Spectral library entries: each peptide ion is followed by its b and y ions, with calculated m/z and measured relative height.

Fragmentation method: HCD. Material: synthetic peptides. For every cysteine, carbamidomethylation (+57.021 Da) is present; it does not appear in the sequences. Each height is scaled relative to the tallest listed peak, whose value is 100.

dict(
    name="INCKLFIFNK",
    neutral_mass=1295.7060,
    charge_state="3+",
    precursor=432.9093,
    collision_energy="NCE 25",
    productMz=[147.113, 204.616, 228.134, 258.634, 261.156, 261.158, 315.176, 334.692, 388.165, 388.710, 391.234, 408.224, 445.252, 455.281, 516.260, 518.786, 521.308, 535.297, 575.807, 592.318, 629.344, 668.377, 776.412, 781.461, 889.496, 909.556, 1069.586],
    rel=[5, 1, 5, 1, 14, 14, 1, 1, 2, 1, 1, 24, 1, 3, 6, 1, 18, 35, 2, 100, 3, 16, 7, 12, 1, 7, 1],
    label=["y1", "y3++", "b2", "b4++", "y2", "y4++", "b5++", "y5++", "b3", "b6++", "y6++", "y3", "b7++", "y7++", "b4", "b8++", "y4", "y8++", "b9++", "y9++", "b5", "y5", "b6", "y6", "b7", "y7", "y8"]
)

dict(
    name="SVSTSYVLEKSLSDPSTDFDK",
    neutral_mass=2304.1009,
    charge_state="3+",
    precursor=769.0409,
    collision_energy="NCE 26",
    productMz=[147.113, 187.108, 274.140, 405.187, 409.208, 625.283, 734.844, 791.386, 809.368, 840.920, 922.452, 924.395, 948.957, 965.968, 966.478, 1011.427, 1016.492, 1060.007, 1124.511, 1211.543, 1468.680],
    rel=[9, 27, 4, 7, 3, 5, 4, 11, 43, 11, 21, 6, 12, 18, 14, 20, 11, 100, 4, 11, 3],
    label=["y1", "b2", "b3", "y7++", "y3", "y5", "y13++", "y14++", "y7", "y15++", "y16++", "y8", "b18++", "y17++", "b9", "y9", "y18++", "y19++", "y10", "y11", "y13"]
)

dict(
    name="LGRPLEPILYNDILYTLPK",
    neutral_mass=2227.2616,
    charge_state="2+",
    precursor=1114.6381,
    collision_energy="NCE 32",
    productMz=[147.113, 244.166, 327.214, 357.250, 458.297, 495.311, 537.351, 576.842, 621.361, 633.864, 666.393, 691.377, 734.445, 747.919, 763.446, 804.461, 847.529, 876.530, 885.993, 936.517, 989.614, 1152.678, 1266.720, 1352.746, 1381.747, 1494.832, 1562.883, 1607.916, 1770.979, 1872.027, 1985.111],
    rel=[10, 100, 13, 12, 13, 7, 2, 9, 8, 4, 23, 54, 11, 28, 2, 13, 4, 20, 4, 6, 19, 9, 4, 1, 33, 14, 2, 13, 6, 6, 14],
    label=["y1", "y2", "b3", "y3", "y4", "b9++", "b5", "b10++", "y5", "b11++", "b6", "b12++", "y6", "b13++", "b7", "b14++", "y7", "b8", "b15++", "b16++", "b9", "b10", "b11", "y11", "b12", "b13", "y13", "b14", "b15", "b16", "b17"]
)

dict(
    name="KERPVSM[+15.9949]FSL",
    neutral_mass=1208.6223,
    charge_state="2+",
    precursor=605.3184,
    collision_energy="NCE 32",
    productMz=[132.102, 219.134, 258.145, 349.203, 366.202, 414.246, 422.721, 496.255, 539.771, 610.367, 697.399, 796.391, 844.435, 952.492, 991.503, 1078.535, 1081.535],
    rel=[25, 100, 15, 9, 10, 16, 50, 52, 51, 31, 21, 5, 61, 10, 34, 6, 12],
    label=["y1", "y2", "b2", "b6++", "y3", "b3", "b7++", "b8++", "b9++", "b5", "b6", "y7", "b7", "y8", "b8", "b9", "y9"]
)

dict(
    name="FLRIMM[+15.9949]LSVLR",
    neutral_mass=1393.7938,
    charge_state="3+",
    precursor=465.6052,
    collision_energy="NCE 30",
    productMz=[175.119, 288.203, 331.196, 387.271, 404.714, 474.303, 530.345, 567.828, 587.388, 624.370, 661.385, 734.423, 808.421],
    rel=[39, 22, 6, 42, 6, 100, 10, 30, 57, 29, 46, 6, 28],
    label=["y1", "y2", "b5++", "y3", "b6++", "y4", "b4", "y9++", "y5", "y10++", "b5", "y6", "b6"]
)

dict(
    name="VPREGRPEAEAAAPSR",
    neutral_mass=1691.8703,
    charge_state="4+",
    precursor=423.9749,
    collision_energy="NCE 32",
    productMz=[175.119, 180.106, 197.128, 215.624, 262.151, 359.204, 430.241, 461.249, 496.767, 501.278, 531.941, 561.289, 572.315, 596.807, 632.326, 667.844],
    rel=[22, 31, 2, 4, 16, 100, 24, 8, 10, 9, 11, 57, 3, 71, 85, 12],
    label=["y1", "y3++", "b2", "y4++", "y2", "y3", "y4", "b8++", "b9++", "y5", "y15+++", "b10++", "y6", "b11++", "b12++", "b13++"]
)

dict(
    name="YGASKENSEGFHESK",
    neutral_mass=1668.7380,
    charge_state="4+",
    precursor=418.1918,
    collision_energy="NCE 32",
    productMz=[147.113, 221.092, 234.145, 250.627, 324.161, 352.672, 363.187, 431.202, 460.213, 460.709, 483.892, 500.246, 502.899, 517.731, 582.252, 646.299, 647.315, 689.815, 704.336, 833.379, 920.411, 1163.496],
    rel=[39, 34, 63, 33, 15, 48, 29, 17, 48, 16, 45, 78, 89, 14, 25, 21, 22, 74, 100, 25, 14, 12],
    label=["y1", "b2", "y2", "y4++", "y5++", "y6++", "y3", "y11+++", "y12+++", "y8++", "y13+++", "y4", "y14+++", "y9++", "y10++", "y11++", "y5", "y12++", "y6", "y7", "y8", "y10"]
)

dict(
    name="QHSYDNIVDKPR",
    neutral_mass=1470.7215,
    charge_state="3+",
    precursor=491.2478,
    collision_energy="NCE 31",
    productMz=[175.119, 200.637, 258.150, 266.125, 272.172, 307.685, 400.267, 421.248, 515.294, 603.809, 614.362, 672.339, 745.290, 858.374, 956.516],
    rel=[23, 3, 6, 10, 22, 15, 63, 4, 93, 9, 100, 4, 15, 6, 5],
    label=["y1", "y3++", "y4++", "b2", "y2", "y5++", "y3", "y7++", "y4", "y10++", "y5", "y11++", "b6", "b7", "y8"]
)